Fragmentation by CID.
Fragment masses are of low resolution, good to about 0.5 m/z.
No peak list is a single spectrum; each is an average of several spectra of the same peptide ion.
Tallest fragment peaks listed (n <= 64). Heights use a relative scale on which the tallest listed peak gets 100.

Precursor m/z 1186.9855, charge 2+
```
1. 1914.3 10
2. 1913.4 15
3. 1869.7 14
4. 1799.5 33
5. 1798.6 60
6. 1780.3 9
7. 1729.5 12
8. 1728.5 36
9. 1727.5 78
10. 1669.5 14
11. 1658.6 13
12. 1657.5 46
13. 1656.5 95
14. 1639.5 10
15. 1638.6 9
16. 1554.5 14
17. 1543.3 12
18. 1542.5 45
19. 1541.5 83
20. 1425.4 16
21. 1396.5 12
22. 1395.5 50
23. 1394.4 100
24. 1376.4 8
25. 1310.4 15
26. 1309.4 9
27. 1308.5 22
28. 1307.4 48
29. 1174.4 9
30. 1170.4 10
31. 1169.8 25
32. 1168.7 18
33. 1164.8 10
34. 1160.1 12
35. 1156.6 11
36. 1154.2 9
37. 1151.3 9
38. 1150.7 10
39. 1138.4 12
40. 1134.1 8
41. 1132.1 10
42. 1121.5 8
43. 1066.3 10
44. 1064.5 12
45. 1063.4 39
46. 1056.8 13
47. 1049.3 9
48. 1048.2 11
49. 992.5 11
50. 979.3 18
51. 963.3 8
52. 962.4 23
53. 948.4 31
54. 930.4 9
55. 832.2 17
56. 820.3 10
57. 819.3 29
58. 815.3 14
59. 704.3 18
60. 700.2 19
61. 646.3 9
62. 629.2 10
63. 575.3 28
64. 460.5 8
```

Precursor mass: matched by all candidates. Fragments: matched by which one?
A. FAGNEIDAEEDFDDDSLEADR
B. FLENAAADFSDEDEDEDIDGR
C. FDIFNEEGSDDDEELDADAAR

Answer: B
The matched b and y ions number 2 for A, 24 for B and 1 for C.

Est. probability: 0.99
What each peak is: y5+ or b5+ = 575.3, b6-NH3+ = 629.2, b6+ = 646.3, b7-NH3+ = 700.2, y6+ = 704.3, b8-NH3+ = 815.3, y7+ = 819.3, y7+ 13C = 820.3, b8+ = 832.2, y8+ = 948.4, b9-NH3+ = 962.4, b9-NH3+ 13C = 963.3, b9+ = 979.3, y18++ = 992.5, y19++ = 1056.8, y9+ = 1063.4, y9+ 13C = 1064.5, b10+ = 1066.3, y10-H2O+ = 1174.4, y11+ = 1307.4, y11+ 13C = 1308.5, b12+ = 1310.4, y12-H2O+ = 1376.4, y12+ = 1394.4, y12+ 13C = 1395.5, b13+ = 1425.4, y13+ = 1541.5, y13+ 13C = 1542.5, b14+ = 1554.5, y14-H2O+ = 1638.6, y14-NH3+ = 1639.5, y14+ = 1656.5, y14+ 13C = 1657.5, b15+ = 1669.5, y15+ = 1727.5, y15+ 13C = 1728.5, y16+ = 1798.6, y16+ 13C = 1799.5, y17+ = 1869.7